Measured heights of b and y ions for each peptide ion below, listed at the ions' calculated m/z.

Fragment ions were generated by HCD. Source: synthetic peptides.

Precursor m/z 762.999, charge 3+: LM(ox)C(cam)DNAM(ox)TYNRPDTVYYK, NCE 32
147.113 | 49 (y1)
261.127 | 55 (b2)
310.176 | 81 (y2)
421.157 | 6 (b3)
473.239 | 59 (y3)
521.272 | 4 (y8 2+)
536.184 | 4 (b4)
572.308 | 8 (y4)
578.293 | 8 (y9 2+)
650.227 | 2 (b5)
659.825 | 16 (y10 2+)
673.356 | 28 (y5)
710.349 | 23 (y11 2+)
721.264 | 4 (b6)
783.867 | 20 (y12 2+)
788.383 | 3 (y6)
819.385 | 23 (y13 2+)
858.345 | 2 (b14 2+)
876.406 | 46 (y14 2+)
885.435 | 16 (y7)
907.879 | 5 (b15 2+)
933.920 | 35 (y15 2+)
1013.935 | 100 (y16 2+)
1041.536 | 4 (y8)
1087.453 | 7 (y17 2+)
1155.579 | 6 (y9)
1318.643 | 7 (y10)
1419.690 | 10 (y11)
1566.726 | 4 (y12)

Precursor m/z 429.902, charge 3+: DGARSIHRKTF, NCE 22
166.086 | 67 (y1)
267.134 | 33 (y2)
344.698 | 50 (y5 2+)
369.188 | 33 (b7 2+)
447.239 | 17 (b8 2+)
511.286 | 100 (b9 2+)
551.330 | 33 (y4)
558.325 | 33 (y9 2+)
561.810 | 67 (b10 2+)
586.836 | 17 (y10 2+)
600.310 | 17 (b6)
688.389 | 33 (y5)

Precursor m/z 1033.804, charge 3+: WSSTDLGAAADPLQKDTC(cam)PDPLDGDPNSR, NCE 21
274.119 | 20 (b2)
473.247 | 70 (y4)
485.733 | 10 (y9 2+)
577.225 | 20 (b5)
591.773 | 30 (y11 2+)
645.295 | 40 (y6)
671.788 | 10 (y12 2+)
690.309 | 20 (b6)
760.322 | 10 (y7)
818.368 | 20 (b8)
843.873 | 10 (y15 2+)
889.405 | 20 (b9)
959.436 | 30 (b18 2+)
960.442 | 20 (b10)
970.459 | 70 (y9)
1012.971 | 100 (y18 2+)
1065.476 | 40 (b20 2+)
1070.484 | 40 (y19 2+)
1075.469 | 30 (b11)
1106.003 | 40 (y20 2+)
1141.521 | 50 (y21 2+)
1177.040 | 20 (y22 2+)
1182.539 | 50 (y11)
1205.551 | 80 (y23 2+)
1228.058 | 10 (b23 2+)
1262.093 | 30 (y24 2+)
1314.082 | 20 (b25 2+)
1413.664 | 20 (b14)

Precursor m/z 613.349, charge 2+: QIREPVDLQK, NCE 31
147.113 | 30 (y1)
242.150 | 8 (b2)
275.171 | 11 (y2)
388.255 | 23 (y3)
398.251 | 4 (b3)
419.725 | 9 (b7 2+)
476.267 | 8 (b8 2+)
503.282 | 6 (y4)
527.294 | 6 (b4)
540.296 | 3 (b9 2+)
699.404 | 7 (y6)
723.415 | 13 (b6)
838.442 | 100 (b7)
951.526 | 40 (b8)
984.547 | 3 (y8)
1079.584 | 28 (b9)

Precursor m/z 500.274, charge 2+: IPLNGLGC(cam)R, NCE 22
175.119 | 1 (y1)
211.144 | 15 (b2)
324.228 | 5 (b3)
392.171 | 4 (y3)
395.205 | 2 (y7 2+)
438.271 | 3 (b4)
443.732 | 100 (y8 2+)
495.293 | 1 (b5)
505.255 | 2 (y4)
562.277 | 13 (y5)
608.377 | 1 (b6)
676.320 | 10 (y6)
789.404 | 13 (y7)
886.456 | 7 (y8)

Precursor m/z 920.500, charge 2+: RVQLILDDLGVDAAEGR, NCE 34
175.119 | 30 (y1)
232.140 | 45 (y2)
432.220 | 5 (y4)
497.319 | 5 (b4)
503.257 | 100 (y5)
610.404 | 5 (b5)
618.284 | 5 (y6)
723.488 | 10 (b6)
774.374 | 5 (y8)
838.515 | 50 (b7)
887.458 | 60 (y9)
953.541 | 70 (b8)
1002.485 | 40 (y10)
1117.512 | 10 (y11)
1123.647 | 10 (b10)
1222.715 | 10 (b11)
1230.596 | 15 (y12)
1337.742 | 45 (b12)
1456.764 | 5 (y14)
1584.823 | 5 (y15)
1665.881 | 5 (b16)

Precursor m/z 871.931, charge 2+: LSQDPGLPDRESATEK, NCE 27
147.113 | 3 (y1)
201.123 | 2 (b2)
276.155 | 3 (y2)
377.203 | 3 (y3)
444.209 | 10 (b4)
516.751 | 1 (y9 2+)
535.272 | 2 (y5)
598.283 | 1 (b6)
650.331 | 100 (y12 2+)
707.844 | 3 (y13 2+)
711.367 | 7 (b7)
771.873 | 5 (y14 2+)
815.389 | 5 (y15 2+)
820.416 | 4 (y7)
1032.496 | 15 (y9)
1145.580 | 1 (y10)
1202.601 | 2 (y11)
1208.591 | 2 (b11)
1295.623 | 1 (b12)
1299.654 | 22 (y12)
1366.660 | 2 (b13)
1414.681 | 3 (y13)
1467.707 | 2 (b14)
1596.750 | 3 (b15)

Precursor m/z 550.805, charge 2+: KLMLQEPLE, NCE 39
148.060 | 100 (y1)
242.186 | 8 (b2)
261.145 | 40 (y2)
307.688 | 8 (b5 2+)
358.197 | 51 (y3)
372.210 | 3 (b6 2+)
373.227 | 19 (b3)
420.736 | 1 (b7 2+)
486.311 | 25 (b4)
487.240 | 3 (y4)
614.369 | 24 (b5)
743.412 | 89 (b6)
840.465 | 9 (b7)
953.549 | 6 (b8)